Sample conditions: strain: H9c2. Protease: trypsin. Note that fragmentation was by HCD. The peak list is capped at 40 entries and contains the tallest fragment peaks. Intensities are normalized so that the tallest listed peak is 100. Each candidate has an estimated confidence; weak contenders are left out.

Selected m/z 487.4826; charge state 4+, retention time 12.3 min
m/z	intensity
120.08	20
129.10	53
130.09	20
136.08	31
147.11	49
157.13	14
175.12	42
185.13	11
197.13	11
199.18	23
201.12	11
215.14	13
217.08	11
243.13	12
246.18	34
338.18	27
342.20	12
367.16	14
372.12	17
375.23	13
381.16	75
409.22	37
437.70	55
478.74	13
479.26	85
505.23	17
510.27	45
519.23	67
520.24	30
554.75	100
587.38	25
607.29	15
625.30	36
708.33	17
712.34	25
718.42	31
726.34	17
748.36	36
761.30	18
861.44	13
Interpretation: HEM[+31.9898]PPHIYAITDTAYR [85%]; else none of these [15%]
Modified residues: dioxidation on M3; Calculated mass: 1945.8992 Da; Precursor mass error: +1.1 ppm; Explained intensity: 54%; Bonds covered: 10 of 15; Observed mass: 1945.901 Da
Peaks accounted for: immonium Y 136.08, int. AI-CO 157.13, y1 175.12, int. AI 185.13, int. IT-H2O 197.13, int. IT 215.14, int. TD 217.08, y2 338.18, b6^2 381.16, y3 409.22, b7^2 437.70, y4 510.27, b8^2 519.23, b9^2 554.75, y5-H2O 607.29, y5 625.30, y6-H2O 708.33, y6 726.34, b6 761.30